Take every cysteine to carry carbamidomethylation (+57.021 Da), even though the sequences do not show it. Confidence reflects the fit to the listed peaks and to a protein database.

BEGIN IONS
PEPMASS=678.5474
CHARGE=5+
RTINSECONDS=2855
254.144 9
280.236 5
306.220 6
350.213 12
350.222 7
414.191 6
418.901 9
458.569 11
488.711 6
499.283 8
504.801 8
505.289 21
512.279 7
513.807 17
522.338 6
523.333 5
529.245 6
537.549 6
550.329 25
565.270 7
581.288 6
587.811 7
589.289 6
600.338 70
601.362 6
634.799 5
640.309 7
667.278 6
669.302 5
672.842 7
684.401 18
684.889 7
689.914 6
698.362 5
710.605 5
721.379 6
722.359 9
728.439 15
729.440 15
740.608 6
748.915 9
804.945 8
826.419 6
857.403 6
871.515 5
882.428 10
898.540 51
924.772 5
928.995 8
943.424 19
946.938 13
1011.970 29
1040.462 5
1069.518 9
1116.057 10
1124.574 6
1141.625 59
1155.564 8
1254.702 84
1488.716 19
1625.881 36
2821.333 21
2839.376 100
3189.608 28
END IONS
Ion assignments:
- y5, 600.338
- y6 +K, 728.439
- y8 +GI, 898.540
- y9(2+) +Q, 513.807
- y10 +D, 1141.625
- y11 +L, 1254.702
- y11(3+), 418.901
- y12(2+) +L, 684.401
- y13(2+) +E, 748.915
- y14 +E, 1625.881
- y19(2+), 1116.057
- y22(3+) +TTH, 857.403
- y25 +PAT, 2839.376
- y26(2+) +H, 1488.716
- b5, 550.329
- b13(3+), 458.569
- b16(2+) +CTE, 882.428
- b17(2+) +E, 946.938
- y9-18(2+), 504.801
- y9-17(2+), 505.289
- y14-17(2+), 804.945
- y25-18, 2821.333
- a5, 522.338
Peptide matches: {"SLVIHPATTTHSQCTEEELLDQGIKPNTIR": "90%"}
Molecular formula: C144H238N42O50S
Precursor mass error: -2.5 ppm
Matched intensity: 65%
Cleavages seen: 14 of 29
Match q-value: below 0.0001
Precursor neutral mass: 3387.701 Da
Order not shown by the fragments: S1-I4, P6-T8, T9-H11, S12-Q13, C14-E16, G23-I24, P26-R30

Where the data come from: Digestion was done with trypsin.